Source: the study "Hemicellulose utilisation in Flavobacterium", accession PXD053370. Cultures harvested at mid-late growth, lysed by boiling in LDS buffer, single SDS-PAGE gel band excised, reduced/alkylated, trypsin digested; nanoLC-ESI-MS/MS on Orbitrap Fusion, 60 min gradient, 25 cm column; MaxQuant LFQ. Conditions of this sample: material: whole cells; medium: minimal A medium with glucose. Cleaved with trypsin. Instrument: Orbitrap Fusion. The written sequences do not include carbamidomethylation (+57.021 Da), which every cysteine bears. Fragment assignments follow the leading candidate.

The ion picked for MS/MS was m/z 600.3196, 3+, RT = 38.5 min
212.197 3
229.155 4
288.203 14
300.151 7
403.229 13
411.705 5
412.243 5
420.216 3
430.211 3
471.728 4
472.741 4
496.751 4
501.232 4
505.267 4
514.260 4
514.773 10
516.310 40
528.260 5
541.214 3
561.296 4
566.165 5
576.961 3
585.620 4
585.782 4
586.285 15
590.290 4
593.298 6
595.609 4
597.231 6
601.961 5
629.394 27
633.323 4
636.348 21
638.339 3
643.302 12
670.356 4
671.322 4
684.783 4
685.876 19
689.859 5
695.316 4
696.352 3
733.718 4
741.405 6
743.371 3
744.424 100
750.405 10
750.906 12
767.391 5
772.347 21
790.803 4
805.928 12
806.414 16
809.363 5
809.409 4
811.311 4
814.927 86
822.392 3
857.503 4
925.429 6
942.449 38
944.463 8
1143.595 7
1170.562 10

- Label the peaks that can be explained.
  744.424 y6 | 814.927 y14^2 | 516.310 y4 | 942.449 b9 | 629.394 y5 | 636.348 y11^2 | 685.876 y12^2 | 806.414 y14-NH3^2 | 288.203 y2 | 403.229 y3 | 805.928 y14-H2O^2 | 750.906 y13^2 iso1 | 750.405 y13^2 | 1170.562 b11 | 1143.595 y10 | 300.151 b3 | 925.429 b9-NH3 | 741.405 y13-H2O^2 | 528.260 b5 | 689.859 b13-H2O^2 | 471.728 b9^2 | 585.782 b11^2 | 857.503 y7 | 633.323 b12-H2O^2 | 809.409 b8-H2O | 696.352 b7-NH3 | 638.339 b6-H2O

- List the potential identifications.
  GIEEVKGNDIDILDLR
Confidence: 99%
Other contenders: none in contention

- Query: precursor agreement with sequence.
  The mass error is -5.7 ppm, as the calculated m/z is 600.3230.

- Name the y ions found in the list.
  y2, y3, y4, y5, y6, y7, y10, y11, y12, y13 and y14.